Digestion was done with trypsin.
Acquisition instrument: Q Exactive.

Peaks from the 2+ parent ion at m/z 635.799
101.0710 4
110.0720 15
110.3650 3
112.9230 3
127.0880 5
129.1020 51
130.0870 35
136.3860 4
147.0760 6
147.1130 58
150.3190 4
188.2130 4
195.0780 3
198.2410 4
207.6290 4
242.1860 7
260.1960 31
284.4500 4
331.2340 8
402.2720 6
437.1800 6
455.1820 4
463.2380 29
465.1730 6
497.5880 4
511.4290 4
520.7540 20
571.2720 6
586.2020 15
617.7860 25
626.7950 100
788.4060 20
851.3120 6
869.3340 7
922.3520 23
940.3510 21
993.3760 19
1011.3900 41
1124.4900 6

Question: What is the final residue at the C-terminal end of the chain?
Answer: Lysine [K].

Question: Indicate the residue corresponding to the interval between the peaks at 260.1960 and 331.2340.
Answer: The interval measures 71.0380 and matches alanine (A), residue mass 71.0371.

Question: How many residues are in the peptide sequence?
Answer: Length: 11 residues.

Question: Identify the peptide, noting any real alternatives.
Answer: ETDHEEQAALK
P(correct): 0.99

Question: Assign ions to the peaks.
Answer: 101.0710 = Q immonium, 110.0720 = H immonium, 129.1020 = y1-H2O+, 130.0870 = y1-NH3+, 147.1130 = y1+, 242.1860 = y2-H2O+, 260.1960 = y2+, 331.2340 = y3+, 402.2720 = y4+, 463.2380 = y8++, 465.1730 = b4-H2O+, 520.7540 = y9++, 571.2720 = y10++, 626.7950 = p-H2O++, 788.4060 = y7+, 851.3120 = b7-H2O+, 869.3340 = b7+, 922.3520 = b8-H2O+, 940.3510 = b8+, 993.3760 = b9-H2O+, 1011.3900 = b9+, 1124.4900 = b10+

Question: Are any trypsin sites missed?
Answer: Zero.

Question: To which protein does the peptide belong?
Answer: Potassium voltage-gated channel subfamily A member 5 (Kcna5, Q61762), residues 515 to 525.

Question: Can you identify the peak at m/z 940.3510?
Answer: The peak at m/z 940.3510 is b8+: the first 8 residues (ETDHEEQA), charge 1+.